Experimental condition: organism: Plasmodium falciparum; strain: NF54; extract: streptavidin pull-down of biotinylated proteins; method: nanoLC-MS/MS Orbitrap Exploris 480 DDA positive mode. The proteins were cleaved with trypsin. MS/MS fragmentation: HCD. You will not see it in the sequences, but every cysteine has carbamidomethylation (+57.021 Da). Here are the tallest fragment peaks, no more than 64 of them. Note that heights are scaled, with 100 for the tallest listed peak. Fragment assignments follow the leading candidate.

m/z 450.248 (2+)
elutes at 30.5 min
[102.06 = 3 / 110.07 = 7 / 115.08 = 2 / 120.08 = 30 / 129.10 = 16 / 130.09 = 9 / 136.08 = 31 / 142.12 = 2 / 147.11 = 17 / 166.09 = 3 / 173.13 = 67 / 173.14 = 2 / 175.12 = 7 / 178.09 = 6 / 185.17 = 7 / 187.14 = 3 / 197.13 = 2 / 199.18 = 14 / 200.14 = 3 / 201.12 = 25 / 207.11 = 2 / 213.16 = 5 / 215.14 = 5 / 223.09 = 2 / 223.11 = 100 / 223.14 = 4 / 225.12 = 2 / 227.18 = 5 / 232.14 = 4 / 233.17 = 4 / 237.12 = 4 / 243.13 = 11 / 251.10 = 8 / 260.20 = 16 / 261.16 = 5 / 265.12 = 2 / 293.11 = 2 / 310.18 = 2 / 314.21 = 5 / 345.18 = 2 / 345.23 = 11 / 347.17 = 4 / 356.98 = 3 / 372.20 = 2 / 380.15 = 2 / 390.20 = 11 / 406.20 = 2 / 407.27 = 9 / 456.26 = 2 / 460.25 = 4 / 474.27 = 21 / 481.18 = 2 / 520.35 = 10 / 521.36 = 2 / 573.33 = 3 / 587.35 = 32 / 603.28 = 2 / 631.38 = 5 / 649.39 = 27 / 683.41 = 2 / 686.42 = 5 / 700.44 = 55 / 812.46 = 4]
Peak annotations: 147.11: y1, 260.20: y2, 407.27: y3, 520.35: y4, 649.39: y5, 812.46: y6, 251.10: b2, 380.15: b3, 129.10: y1-18, 130.09: y1-17, 631.38: y5-18, 223.11: a2, 215.14: internal EL-28, 225.12: internal EL-18, 233.17: internal LF-28, 243.13: internal EL, 261.16: internal LF, 265.12: internal YE-28, 293.11: internal YE, 390.20: internal ELF, 406.20: internal YEL, 102.06: Imm-E, 120.08: Imm-F, 136.08: Imm-Y
Top hit: SYELFLK
Reliability: 99%
Modifications: none; Elemental formula: C44H66N8O12; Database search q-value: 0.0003